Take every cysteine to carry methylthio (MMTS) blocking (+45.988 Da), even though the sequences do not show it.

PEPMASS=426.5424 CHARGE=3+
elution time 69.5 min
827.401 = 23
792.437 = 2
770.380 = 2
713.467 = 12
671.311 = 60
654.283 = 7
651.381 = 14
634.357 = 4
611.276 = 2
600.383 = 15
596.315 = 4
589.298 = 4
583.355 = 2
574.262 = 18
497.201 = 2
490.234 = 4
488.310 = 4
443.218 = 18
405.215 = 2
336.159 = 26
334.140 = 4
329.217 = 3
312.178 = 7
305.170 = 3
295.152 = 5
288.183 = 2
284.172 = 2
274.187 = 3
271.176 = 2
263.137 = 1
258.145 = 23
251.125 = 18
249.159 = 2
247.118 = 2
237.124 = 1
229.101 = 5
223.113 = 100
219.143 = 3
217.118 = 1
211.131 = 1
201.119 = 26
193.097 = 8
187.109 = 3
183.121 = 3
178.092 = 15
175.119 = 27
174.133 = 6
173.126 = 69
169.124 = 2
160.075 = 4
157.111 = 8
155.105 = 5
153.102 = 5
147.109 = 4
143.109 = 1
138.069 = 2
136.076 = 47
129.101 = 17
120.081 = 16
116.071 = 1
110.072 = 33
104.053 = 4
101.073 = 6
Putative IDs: {"SYTVGVPMMHR": 0.99}
Modifications: none; Molecular formula: C55H88N16O15S2; Monoisotopic mass: 1276.6056 Da; Precursor error: -0.2 ppm; Matched intensity: 43%; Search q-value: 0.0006; Source protein: Serpin H1 (SERPINH1, P13731); Position in protein: 216-226; Measured neutral mass: 1276.605 Da; Order not shown by the fragments: S1-V4
Identified fragments: [(104.053, "Imm-M"), (110.072, "Imm-H"), (136.076, "Imm-Y"), (175.119, "y1"), (258.145, "internal TVG"), (295.152, "y2-17"), (312.178, "y2"), (334.140, "b3-18"), (336.159, "y5(2+)"), (443.218, "y3"), (490.234, "b5-18"), (497.201, "internal PMMH"), (574.262, "y4"), (589.298, "b6-18"), (654.283, "y5-17"), (671.311, "y5"), (770.380, "y6"), (827.401, "y7")]

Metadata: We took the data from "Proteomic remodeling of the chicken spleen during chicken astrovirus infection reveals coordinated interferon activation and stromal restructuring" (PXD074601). Source species: Gallus gallus. Enzyme used for proteolysis: trypsin. The experiment used Q Exactive as its mass spectrometer.